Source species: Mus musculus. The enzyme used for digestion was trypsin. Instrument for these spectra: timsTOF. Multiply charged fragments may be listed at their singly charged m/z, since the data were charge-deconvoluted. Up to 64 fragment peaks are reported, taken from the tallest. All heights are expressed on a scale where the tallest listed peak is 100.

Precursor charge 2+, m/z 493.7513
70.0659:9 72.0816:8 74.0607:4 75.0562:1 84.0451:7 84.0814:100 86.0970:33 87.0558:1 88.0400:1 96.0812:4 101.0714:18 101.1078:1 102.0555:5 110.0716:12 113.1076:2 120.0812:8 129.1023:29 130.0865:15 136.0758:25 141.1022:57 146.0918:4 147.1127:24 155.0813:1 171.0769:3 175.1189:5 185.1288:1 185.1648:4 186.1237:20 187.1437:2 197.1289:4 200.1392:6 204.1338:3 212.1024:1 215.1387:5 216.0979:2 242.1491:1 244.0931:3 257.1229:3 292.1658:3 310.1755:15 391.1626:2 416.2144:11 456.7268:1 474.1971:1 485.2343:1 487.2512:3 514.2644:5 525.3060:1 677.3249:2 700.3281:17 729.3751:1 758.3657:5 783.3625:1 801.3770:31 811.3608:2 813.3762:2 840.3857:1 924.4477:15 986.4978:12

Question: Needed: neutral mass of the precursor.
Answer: The calculation (m/z − 1.00728) × 2 returns 985.488 Da.

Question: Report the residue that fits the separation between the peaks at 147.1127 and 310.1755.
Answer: Spacing 163.0628 -> tyrosine (Y), residue mass 163.0633.

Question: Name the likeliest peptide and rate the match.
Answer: TGEKGFGYK (prob. 0.95)

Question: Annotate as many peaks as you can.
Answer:
mz,ion
74.0607,a1+
84.0451,imm. E-H2O
84.0814,imm. K-NH3
101.1078,imm. K
102.0555,imm. E
120.0812,imm. F
129.1023,y1-H2O+
130.0865,y1-NH3+
136.0758,imm. Y
147.1127,y1+
292.1658,y2-H2O+
310.1755,y2+
416.2144,b4+
485.2343,precursor-NH3++
514.2644,y4+
677.3249,b7+
840.3857,b8+
986.4978,precursor+

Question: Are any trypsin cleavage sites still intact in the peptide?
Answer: Missed cleavages: 1; C-terminal to K4.

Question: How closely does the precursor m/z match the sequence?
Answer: By calculation the m/z is 493.7507, which means an error of +1.2 ppm.